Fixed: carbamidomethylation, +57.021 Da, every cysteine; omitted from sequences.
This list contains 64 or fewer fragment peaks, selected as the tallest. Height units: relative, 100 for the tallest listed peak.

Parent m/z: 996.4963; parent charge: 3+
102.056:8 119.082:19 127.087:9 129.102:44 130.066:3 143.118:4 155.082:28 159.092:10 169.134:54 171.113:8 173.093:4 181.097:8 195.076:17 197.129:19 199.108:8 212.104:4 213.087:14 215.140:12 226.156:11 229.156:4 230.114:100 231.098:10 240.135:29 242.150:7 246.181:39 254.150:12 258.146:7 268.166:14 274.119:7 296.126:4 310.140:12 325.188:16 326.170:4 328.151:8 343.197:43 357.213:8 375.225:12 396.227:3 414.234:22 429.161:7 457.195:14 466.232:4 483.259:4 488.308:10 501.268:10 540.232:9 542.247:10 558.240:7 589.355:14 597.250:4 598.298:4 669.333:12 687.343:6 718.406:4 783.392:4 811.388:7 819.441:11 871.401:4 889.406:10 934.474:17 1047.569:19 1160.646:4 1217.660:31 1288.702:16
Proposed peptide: TQLASWSDPTEETGPVAGILDTETLEKV - near certain
PTMs: none | Formula: C130H207N31O49 | Explained intensity: 83% | Protein match: Plectin (PLEC, Q15149) | Protein positions: 4402-4429 | Species: Homo sapiens | Precursor neutral mass: 2986.467 Da | Order not fixed by the main ion series: T1-Q2, S7-D8, P9-V16, K27-V28
Peak assignments:
246.181: y2
375.225: y3
488.308: y4
589.355: y5
718.406: y6
819.441: y7
934.474: y8
1047.569: y9
1160.646: y10
1217.660: y11
1288.702: y12
230.114: b2
343.197: b3
414.234: b4
501.268: b5
687.343: b6
889.406: b8
229.156: y2-NH3
357.213: y3-H2O
212.104: b2-H2O
213.087: b2-NH3
325.188: b3-H2O
326.170: b3-NH3
396.227: b4-H2O
483.259: b5-H2O
669.333: b6-H2O
871.401: b8-H2O
127.087: internal GP-CO
143.118: internal VA-CO
155.082: internal GP
169.134: internal PV-CO
171.113: internal VA
181.097: internal PT-H2O
197.129: internal PV
199.108: internal PT
215.140: internal TL
231.098: internal TE
240.135: internal EK-H2O
242.150: internal QL
254.150: internal GPV
258.146: internal EK
268.166: internal PVA
274.119: internal SW
310.140: internal PTE-H2O
328.151: internal PTE
457.195: internal PTEE
558.240: internal PTEET
102.056: Imm-E
159.092: Imm-W

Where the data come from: The sample was taken from Homo sapiens. Conditions of this sample: material: primary macrophages; treatment: influenza A virus infection (H3N2 Udorn); time: 6 h; extract: phosphopeptide enrichment (iron affinity); method: Q Exactive positive DDA top10 HCD, 110 min gradient. MS2 fragmentation method: HCD.